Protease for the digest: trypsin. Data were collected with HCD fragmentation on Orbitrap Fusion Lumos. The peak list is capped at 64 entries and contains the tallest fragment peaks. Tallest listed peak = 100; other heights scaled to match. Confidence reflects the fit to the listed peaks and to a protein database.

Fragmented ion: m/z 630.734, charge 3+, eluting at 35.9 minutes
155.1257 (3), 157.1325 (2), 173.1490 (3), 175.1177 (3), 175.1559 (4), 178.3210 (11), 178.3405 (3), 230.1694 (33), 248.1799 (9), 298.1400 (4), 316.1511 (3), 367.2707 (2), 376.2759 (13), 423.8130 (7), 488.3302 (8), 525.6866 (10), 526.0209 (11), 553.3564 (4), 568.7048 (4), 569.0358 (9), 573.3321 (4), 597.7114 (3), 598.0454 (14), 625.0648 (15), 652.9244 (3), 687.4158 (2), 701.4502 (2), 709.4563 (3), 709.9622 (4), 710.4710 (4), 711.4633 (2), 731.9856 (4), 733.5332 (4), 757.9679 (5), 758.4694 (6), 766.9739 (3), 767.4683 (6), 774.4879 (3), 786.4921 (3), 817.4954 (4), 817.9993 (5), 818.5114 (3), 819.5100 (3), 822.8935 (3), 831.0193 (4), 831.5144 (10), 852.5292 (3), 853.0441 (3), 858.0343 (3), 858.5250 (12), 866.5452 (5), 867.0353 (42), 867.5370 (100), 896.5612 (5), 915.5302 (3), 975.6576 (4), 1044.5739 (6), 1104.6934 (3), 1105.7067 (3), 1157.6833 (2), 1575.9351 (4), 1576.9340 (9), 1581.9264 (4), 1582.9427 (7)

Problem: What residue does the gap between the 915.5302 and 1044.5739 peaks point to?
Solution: The residue matching the gap of 129.0437 is glutamate (E), residue mass 129.0426.

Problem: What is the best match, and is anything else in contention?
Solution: VSELK[TMT6plex]EELK[TMT6plex]K[TMT6plex]
Conf.: 0.99

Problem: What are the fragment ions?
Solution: 376.28: y1, 733.53: y2, 367.27: y2²⁺, 423.81: y3²⁺, 975.66: y4, 488.33: y4²⁺, 1104.69: y5, 525.69: y7³⁺, 568.70: y8³⁺, 597.71: y9³⁺, 316.15: b3, 786.49: b5, 915.53: b6, 1044.57: b7, 757.97: b9²⁺, 298.14: b3-H2O, 625.06: p-NH3³⁺, 230.17: cleaved tag, 526.02: y7³⁺ 13C, 758.47: b9²⁺ 13C